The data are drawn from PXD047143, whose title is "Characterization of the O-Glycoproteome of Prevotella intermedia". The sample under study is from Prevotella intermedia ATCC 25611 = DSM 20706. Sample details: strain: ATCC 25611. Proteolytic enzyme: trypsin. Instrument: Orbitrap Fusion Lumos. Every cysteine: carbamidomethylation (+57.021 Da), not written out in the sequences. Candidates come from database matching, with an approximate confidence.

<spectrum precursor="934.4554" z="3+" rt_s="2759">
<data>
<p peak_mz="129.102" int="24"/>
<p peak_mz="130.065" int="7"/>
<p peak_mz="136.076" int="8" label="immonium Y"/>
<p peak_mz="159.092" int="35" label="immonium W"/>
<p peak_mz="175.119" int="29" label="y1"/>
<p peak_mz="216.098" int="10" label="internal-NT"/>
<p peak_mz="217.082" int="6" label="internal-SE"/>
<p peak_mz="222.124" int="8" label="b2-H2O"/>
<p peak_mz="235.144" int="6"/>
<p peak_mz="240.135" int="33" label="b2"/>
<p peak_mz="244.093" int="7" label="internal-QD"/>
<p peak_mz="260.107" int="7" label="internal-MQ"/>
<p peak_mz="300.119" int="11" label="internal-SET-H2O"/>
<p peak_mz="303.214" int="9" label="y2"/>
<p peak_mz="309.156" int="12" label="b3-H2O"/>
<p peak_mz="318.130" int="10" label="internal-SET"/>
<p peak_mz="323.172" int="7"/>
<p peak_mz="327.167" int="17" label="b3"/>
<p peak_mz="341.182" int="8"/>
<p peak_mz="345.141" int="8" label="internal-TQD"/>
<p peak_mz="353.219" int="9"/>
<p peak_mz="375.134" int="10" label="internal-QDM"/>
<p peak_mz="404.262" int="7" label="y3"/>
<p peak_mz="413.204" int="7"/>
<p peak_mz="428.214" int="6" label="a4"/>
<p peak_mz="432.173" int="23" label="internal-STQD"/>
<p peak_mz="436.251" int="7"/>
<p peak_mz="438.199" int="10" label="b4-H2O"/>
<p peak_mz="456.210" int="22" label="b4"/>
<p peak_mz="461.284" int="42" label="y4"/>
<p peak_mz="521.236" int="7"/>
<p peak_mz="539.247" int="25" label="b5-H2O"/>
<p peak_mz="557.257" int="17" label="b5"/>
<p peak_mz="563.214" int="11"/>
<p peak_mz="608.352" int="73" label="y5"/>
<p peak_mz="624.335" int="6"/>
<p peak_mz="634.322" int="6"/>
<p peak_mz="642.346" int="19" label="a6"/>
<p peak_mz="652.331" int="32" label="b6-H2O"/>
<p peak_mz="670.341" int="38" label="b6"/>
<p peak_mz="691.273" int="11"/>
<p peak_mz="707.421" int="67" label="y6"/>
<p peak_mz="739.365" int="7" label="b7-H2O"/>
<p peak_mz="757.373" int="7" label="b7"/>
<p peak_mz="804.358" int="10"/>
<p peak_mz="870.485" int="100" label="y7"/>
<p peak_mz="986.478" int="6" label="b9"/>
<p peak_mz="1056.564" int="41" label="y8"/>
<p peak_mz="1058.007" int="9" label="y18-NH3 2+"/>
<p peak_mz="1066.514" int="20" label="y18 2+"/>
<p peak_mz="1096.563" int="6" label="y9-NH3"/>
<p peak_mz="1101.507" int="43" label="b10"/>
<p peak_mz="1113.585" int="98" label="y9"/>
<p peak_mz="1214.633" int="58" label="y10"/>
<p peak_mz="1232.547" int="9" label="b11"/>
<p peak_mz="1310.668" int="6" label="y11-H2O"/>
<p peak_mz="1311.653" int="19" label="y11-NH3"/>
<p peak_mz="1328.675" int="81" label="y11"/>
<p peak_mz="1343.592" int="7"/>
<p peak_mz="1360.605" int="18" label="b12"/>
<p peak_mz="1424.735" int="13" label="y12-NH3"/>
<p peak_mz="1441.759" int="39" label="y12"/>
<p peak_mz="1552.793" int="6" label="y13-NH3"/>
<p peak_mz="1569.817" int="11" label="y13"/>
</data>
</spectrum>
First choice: (pyro)-QKSETISTQDMQLNTGWYVFGTKR
Certainty: very strong, 99%
Competing matches: none
Modified residues: cyclisation to pyroglutamate on the N-terminus; Chemical formula: C123H189N33O40S; Share of listed intensity explained: 90%; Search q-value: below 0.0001; Measured neutral mass: 2800.344 Da; Order not fixed by the main ion series: Q1-K2, T8-Q9